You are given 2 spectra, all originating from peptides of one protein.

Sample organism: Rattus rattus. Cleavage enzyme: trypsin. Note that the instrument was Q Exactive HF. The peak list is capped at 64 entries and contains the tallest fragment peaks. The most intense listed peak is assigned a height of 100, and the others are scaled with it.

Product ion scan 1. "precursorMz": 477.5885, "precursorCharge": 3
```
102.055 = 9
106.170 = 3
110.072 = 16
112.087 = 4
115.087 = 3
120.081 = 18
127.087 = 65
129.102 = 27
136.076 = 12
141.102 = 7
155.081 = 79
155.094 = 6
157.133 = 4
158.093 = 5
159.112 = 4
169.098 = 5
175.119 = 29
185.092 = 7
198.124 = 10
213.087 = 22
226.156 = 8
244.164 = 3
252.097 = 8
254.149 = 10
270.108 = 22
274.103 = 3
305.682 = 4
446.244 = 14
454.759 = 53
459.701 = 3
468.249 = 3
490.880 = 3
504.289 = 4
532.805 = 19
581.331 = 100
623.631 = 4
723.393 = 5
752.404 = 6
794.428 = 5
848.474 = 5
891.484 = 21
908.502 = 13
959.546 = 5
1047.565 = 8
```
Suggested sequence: GPDPGVPAYRFVR (very strong, 99%)
Assigned peaks:
```
102.055 = 9 "unknown"
106.170 = 3 "unknown"
110.072 = 16 "unknown"
112.087 = 4 "Imm-R-NH3"
115.087 = 3 "unknown"
120.081 = 18 "Imm-F"
127.087 = 65 "a2"
129.102 = 27 "unknown"
136.076 = 12 "Imm-Y"
141.102 = 7 "int PA-CO"
155.081 = 79 "b2"
155.094 = 6 "unknown"
157.133 = 4 "unknown"
158.093 = 5 "y1-NH3"
159.112 = 4 "unknown"
169.098 = 5 "int PA"
175.119 = 29 "y1"
185.092 = 7 "int PD-CO"
198.124 = 10 "unknown"
213.087 = 22 "int PD"
226.156 = 8 "unknown"
244.164 = 3 "unknown"
252.097 = 8 "b3-H2O"
254.149 = 10 "int PGV"
270.108 = 22 "b3"
274.103 = 3 "unknown"
305.682 = 4 "unknown"
446.244 = 14 "y7-NH3^2+"
454.759 = 53 "y7^2+"
459.701 = 3 "unknown"
468.249 = 3 "unknown"
490.880 = 3 "unknown"
504.289 = 4 "y8^2+"
532.805 = 19 "y9^2+"
581.331 = 100 "y10^2+"
623.631 = 4 "unknown"
723.393 = 5 "y5-NH3"
752.404 = 6 "unknown"
794.428 = 5 "y6-NH3"
848.474 = 5 "unknown"
891.484 = 21 "y7-NH3"
908.502 = 13 "y7"
959.546 = 5 "unknown"
1047.565 = 8 "y9-NH3"
```

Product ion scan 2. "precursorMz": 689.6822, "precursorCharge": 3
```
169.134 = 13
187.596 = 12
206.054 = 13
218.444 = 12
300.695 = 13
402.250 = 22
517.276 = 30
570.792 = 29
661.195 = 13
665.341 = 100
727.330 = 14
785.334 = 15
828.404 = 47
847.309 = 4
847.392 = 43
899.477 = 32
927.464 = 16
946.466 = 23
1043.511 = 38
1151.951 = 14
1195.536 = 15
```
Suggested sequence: FVRFDYVPPVNTDDLNR (very strong, 99%)
Assigned peaks:
```
169.134 = 13 "unknown"
187.596 = 12 "unknown"
206.054 = 13 "unknown"
218.444 = 12 "unknown"
300.695 = 13 "unknown"
402.250 = 22 "y3"
517.276 = 30 "y4"
570.792 = 29 "y10^2+"
661.195 = 13 "unknown"
665.341 = 100 "b5"
727.330 = 14 "unknown"
785.334 = 15 "unknown"
828.404 = 47 "b6"
847.309 = 4 "unknown"
847.392 = 43 "y7"
899.477 = 32 "a7"
927.464 = 16 "b7"
946.466 = 23 "y8"
1043.511 = 38 "y9"
1151.951 = 14 "unknown"
1195.536 = 15 "unknown"
```

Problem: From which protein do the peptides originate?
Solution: Thrombospondin-2 (Thbs2, D4A2G6, Rattus norvegicus).

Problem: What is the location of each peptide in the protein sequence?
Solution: GPDPGVPAYRFVR (47-59), FVRFDYVPPVNTDDLNR (57-73).

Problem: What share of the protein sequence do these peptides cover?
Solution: Residue count: 27 covered of 1172 total (2%).